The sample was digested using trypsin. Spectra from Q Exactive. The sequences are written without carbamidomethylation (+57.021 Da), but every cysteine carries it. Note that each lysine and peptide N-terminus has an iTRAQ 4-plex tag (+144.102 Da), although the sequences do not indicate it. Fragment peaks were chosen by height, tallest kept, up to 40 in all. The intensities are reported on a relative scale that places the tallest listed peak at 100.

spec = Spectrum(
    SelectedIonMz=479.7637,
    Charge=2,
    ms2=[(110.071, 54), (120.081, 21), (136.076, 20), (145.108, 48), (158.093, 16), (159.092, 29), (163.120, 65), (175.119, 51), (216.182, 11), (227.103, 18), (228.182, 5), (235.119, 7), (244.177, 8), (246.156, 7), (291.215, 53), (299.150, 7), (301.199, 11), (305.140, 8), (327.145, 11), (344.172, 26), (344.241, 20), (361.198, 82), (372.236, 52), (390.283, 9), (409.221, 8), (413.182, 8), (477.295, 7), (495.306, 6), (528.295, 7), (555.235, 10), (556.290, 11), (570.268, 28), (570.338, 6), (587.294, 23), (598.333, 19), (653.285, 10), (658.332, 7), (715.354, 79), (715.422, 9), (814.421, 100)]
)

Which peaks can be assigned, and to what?
y1 +R	175.119
y2 +W	361.198
y4 +PE	587.294
y5 +A	658.332
y6 +G	715.354
b1 +V	244.177
b2 +G	301.199
b3 +A	372.236
b5 +PE	598.333
y1-NH3	158.093
y2-NH3	344.172
y4-NH3	570.268
a1	216.182
a3	344.241
a5	570.338
internal PE	227.103
internal PEW	413.182
immonium W	159.092
whole tag	145.108

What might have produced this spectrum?
#1 VGAPEWR	almost certain, 99%

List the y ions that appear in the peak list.
y1, y2, y4, y5 and y6.

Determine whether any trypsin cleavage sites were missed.
Zero.

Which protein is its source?
Tektin-like protein 1 (Tektl1, Q9D4K7), residues 16 to 22.